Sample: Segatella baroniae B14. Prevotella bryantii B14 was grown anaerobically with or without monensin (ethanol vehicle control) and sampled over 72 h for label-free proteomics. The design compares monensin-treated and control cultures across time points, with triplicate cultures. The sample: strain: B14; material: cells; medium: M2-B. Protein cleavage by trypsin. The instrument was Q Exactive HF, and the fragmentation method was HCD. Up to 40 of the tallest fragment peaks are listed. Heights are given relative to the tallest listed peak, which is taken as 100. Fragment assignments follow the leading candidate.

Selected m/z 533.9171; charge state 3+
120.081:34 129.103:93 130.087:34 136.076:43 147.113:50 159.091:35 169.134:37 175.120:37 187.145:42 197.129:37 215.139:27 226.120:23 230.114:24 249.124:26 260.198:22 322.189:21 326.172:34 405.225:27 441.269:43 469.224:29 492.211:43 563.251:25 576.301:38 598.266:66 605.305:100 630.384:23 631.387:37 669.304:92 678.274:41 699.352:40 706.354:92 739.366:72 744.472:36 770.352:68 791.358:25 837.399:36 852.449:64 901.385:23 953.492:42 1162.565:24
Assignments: 175.120 y1 +R, 322.189 y2 +F, 469.224 y3 +M[Oxidation], 598.266 y4 +E, 669.304 y5 +A, 770.352 y6 +T, 901.385 y7 +M, 699.352 b6, 405.225 y3-CH4SO, 605.305 y5-CH4SO, 706.354 y6-CH4SO, 837.399 y7-CH4SO, 1162.565 y10-CH4SO, 326.172 int(PVE), 120.081 imm F
Sequence: MNKPVEMTAEM[Oxidation]FR - very high
Mods: oxidation on M11
Chemical formula: C67H110N18O21S3
Monoisotopic mass: 1598.7255 Da
Mass error: +2.5 ppm
Share of listed intensity explained: 42%
Organism: Segatella baroniae
Observed mass: 1598.729 Da
Probable co-eluting peptide: ITIYSNDIK, 2+, precursor 533.79. Ions: 147.113 y1, 215.139 b2, 260.198 y2, 576.301 y5, 739.366 y6, 852.449 y7, 953.492 y8